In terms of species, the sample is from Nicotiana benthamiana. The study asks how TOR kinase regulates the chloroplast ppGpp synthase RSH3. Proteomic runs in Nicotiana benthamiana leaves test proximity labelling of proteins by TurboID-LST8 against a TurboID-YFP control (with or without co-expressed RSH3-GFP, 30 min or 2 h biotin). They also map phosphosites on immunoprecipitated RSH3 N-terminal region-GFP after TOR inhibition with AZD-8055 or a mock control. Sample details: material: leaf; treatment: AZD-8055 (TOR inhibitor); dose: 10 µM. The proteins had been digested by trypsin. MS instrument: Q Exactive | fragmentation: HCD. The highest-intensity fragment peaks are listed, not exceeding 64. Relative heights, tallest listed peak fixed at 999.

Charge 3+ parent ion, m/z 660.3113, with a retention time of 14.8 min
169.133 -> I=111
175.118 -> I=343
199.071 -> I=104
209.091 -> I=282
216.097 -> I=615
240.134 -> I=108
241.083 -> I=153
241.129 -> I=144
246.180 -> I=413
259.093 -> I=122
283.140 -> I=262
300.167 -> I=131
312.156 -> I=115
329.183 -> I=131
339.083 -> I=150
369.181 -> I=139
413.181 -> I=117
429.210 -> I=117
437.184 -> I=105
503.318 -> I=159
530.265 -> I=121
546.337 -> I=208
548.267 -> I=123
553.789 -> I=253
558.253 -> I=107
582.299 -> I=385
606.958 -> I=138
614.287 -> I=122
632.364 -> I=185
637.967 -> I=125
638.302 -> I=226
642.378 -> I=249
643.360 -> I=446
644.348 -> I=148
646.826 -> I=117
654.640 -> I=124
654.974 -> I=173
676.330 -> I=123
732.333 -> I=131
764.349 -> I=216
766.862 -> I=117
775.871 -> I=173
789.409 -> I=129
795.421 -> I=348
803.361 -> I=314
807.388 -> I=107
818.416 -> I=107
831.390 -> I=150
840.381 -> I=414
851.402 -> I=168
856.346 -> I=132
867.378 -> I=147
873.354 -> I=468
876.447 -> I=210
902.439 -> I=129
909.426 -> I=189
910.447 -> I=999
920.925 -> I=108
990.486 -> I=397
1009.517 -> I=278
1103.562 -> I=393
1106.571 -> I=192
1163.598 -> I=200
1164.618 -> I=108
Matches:
1. (+57.02)-NKEEEEGPVDYEKEVK (0.45)
2. NK(+57.02)EEEEGPVDYEKEVK (0.25)
3. something else (0.30)
The fragments leave the site open.
Measured neutral mass: 1977.912 Da
Peak identities (first sequence): 241.083: int EE-H2O; 246.180: y2; 259.093: int EE; 283.140: b2-NH3; 300.167: b2; 312.156: int PVD; 429.210: b3; 437.184: b7++; 503.318: y4; 553.789: y9++; 558.253: b4; 582.299: y10++; 632.364: y5; 638.302: y11-NH3++; 646.826: y11++; 654.640: parent-NH3+++; 654.974: parent-NH3+++ 13C; 766.862: y13-H2O++; 775.871: y13++; 795.421: y6; 831.390: y14-H2O++; 840.381: y14++; 856.346: b7-NH3; 867.378: b14++; 873.354: b7; 910.447: y7; 1009.517: y8; 1106.571: y9; 1163.598: y10